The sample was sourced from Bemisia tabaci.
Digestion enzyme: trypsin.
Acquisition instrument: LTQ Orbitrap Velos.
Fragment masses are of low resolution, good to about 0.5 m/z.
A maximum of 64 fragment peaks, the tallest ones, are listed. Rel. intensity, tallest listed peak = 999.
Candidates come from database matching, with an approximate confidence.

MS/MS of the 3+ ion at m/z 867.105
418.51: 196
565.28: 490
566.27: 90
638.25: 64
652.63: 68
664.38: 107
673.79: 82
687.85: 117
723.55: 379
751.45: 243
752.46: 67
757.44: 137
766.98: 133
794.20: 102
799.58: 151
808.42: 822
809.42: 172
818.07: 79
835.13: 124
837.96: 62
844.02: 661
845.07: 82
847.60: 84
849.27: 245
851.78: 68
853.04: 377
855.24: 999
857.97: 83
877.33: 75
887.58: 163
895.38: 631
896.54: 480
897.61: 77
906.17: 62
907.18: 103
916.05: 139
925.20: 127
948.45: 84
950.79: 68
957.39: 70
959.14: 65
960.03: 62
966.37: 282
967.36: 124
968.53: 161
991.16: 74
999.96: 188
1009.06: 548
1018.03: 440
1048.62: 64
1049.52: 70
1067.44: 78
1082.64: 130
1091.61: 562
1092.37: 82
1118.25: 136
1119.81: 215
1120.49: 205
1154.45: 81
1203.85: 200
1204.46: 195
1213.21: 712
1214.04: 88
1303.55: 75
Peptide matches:
1. GNYLVDKEWVVAASTASGSVFGWR [99%]
Modifications: none
Intensity explained: 64%
Cleavages seen: 13 of 23
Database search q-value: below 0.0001
Precursor neutral mass: 2598.293 Da
Order not fixed by the main ion series: G1-V11
Fragment ions:
418.51: 196 unknown
565.28: 490 y_4
566.27: 90 y_4 M+1
638.25: 64 unknown
652.63: 68 b_11^2
664.38: 107 y_5
673.79: 82 unknown
687.85: 117 b_12^2
723.55: 379 b_13^2
751.45: 243 y_6
752.46: 67 y_6 M+1
757.44: 137 unknown
766.98: 133 b_14^2
794.20: 102 unknown
799.58: 151 unknown
808.42: 822 y_7
809.42: 172 y_7 M+1
818.07: 79 unknown
835.13: 124 unknown
837.96: 62 unknown
844.02: 661 b_16-H2O^2
845.07: 82 unknown
847.60: 84 unknown
849.27: 245 unknown
851.78: 68 unknown
853.04: 377 b_16^2
855.24: 999 unknown
857.97: 83 unknown
877.33: 75 y_8-H2O
887.58: 163 b_17-H2O^2
895.38: 631 y_8
896.54: 480 unknown
897.61: 77 unknown
906.17: 62 unknown
907.18: 103 unknown
916.05: 139 b_18-H2O^2
925.20: 127 b_18^2
948.45: 84 y_9-H2O
950.79: 68 unknown
957.39: 70 unknown
959.14: 65 unknown
960.03: 62 unknown
966.37: 282 y_9
967.36: 124 y_9 M+1
968.53: 161 b_19^2
991.16: 74 unknown
999.96: 188 unknown
1009.06: 548 b_20-H2O^2
1018.03: 440 b_20^2
1048.62: 64 unknown
1049.52: 70 y_10-H2O
1067.44: 78 y_10
1082.64: 130 b_21-H2O^2
1091.61: 562 b_21^2
1092.37: 82 unknown
1118.25: 136 unknown
1119.81: 215 unknown
1120.49: 205 b_22^2
1154.45: 81 y_11
1203.85: 200 unknown
1204.46: 195 unknown
1213.21: 712 b_23^2
1214.04: 88 unknown
1303.55: 75 b_11